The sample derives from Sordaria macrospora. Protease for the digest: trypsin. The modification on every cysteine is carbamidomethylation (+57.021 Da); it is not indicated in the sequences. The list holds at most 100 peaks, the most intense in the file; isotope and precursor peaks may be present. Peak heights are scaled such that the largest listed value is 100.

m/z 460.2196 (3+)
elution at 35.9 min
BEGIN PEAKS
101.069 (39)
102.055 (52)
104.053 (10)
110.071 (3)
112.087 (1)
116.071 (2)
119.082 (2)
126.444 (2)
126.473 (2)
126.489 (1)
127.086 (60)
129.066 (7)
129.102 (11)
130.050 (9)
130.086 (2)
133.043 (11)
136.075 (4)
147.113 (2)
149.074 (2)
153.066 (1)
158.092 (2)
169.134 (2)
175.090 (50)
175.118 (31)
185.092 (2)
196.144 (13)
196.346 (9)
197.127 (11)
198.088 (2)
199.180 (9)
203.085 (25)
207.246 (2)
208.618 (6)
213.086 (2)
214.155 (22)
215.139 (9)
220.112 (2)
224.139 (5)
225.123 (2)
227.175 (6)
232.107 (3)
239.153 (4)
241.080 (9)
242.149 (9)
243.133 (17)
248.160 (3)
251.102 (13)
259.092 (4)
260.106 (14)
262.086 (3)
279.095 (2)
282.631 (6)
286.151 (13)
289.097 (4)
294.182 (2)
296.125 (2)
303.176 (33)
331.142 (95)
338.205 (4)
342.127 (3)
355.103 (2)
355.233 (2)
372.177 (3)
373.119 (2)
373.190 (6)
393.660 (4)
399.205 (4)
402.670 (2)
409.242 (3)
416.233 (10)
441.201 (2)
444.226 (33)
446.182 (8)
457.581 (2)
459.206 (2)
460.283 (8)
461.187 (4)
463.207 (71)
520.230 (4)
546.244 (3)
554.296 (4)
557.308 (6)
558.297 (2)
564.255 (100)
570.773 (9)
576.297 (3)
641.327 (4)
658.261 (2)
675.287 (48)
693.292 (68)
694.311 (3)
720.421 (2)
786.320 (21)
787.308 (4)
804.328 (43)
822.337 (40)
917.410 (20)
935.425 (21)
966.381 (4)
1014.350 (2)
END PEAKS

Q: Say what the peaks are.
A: 175.118 (y1 +R), 303.176 (y2 +Q), 463.207 (y3 +C), 232.107 (y3++), 564.255 (y4 +T), 282.631 (y4++), 693.292 (y5 +E), 822.337 (y6 +E), 935.425 (y7 +L), 203.085 (b2 +AM), 331.142 (b3 +Q), 444.226 (b4 +I), 557.308 (b5 +L), 158.092 (y1-NH3), 286.151 (y2-NH3), 446.182 (y3-NH3), 546.244 (y4-H2O), 675.287 (y5-H2O), 804.328 (y6-H2O), 402.670 (y6-H2O++), 917.410 (y7-H2O), 175.090 (a2), 416.233 (a4), 199.180 (int(IL-CO)), 214.155 (int(QI-CO)), 215.139 (int(LE-CO)), 225.123 (int(LE-H2O)), 227.175 (int(IL)), 241.080 (int(EE-H2O)), 242.149 (int(QI)), 243.133 (int(LE)), 259.092 (int(EE)), 260.106 (int(MQ)), 262.086 (int(TC)), 289.097 (int(CQ)), 355.233 (int(QIL)), 372.177 (int(LEE)), 373.190 (int(MQI)), 102.055 (imm(E)), 104.053 (imm(M)), 112.087 (imm(R-NH3)), 133.043 (imm(C(cam)))

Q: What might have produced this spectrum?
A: AMQILEETCQR
ID confidence: 99%
Could also be: nothing close

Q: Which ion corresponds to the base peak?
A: The ion y4 gives the peak at m/z 564.255; it corresponds to the last 4 residues (TCQR), charge 1+.